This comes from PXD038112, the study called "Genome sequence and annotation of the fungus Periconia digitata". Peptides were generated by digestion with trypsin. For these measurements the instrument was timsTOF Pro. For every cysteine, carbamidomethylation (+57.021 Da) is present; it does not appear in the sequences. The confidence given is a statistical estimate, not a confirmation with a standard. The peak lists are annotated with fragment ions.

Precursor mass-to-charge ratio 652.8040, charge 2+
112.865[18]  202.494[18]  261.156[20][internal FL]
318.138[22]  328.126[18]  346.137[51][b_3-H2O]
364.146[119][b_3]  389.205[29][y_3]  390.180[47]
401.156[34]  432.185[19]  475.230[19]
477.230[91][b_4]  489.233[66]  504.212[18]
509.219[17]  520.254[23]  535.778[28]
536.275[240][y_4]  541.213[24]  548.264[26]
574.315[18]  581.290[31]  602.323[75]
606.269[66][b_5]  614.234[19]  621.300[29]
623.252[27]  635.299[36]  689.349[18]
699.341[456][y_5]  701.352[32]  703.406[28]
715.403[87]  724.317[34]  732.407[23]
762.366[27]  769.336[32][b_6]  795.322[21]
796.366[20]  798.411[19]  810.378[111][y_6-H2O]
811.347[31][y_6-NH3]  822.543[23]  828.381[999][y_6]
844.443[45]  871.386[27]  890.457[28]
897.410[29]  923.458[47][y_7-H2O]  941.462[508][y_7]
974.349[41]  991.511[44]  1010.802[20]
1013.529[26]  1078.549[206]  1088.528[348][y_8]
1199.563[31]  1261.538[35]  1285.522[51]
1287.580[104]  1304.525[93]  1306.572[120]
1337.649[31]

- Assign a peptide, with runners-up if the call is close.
  DTFLEYFNQK [very high]

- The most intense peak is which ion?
  m/z 828.381 is identified as y_6, representing the last 6 residues (EYFNQK), charge 1+.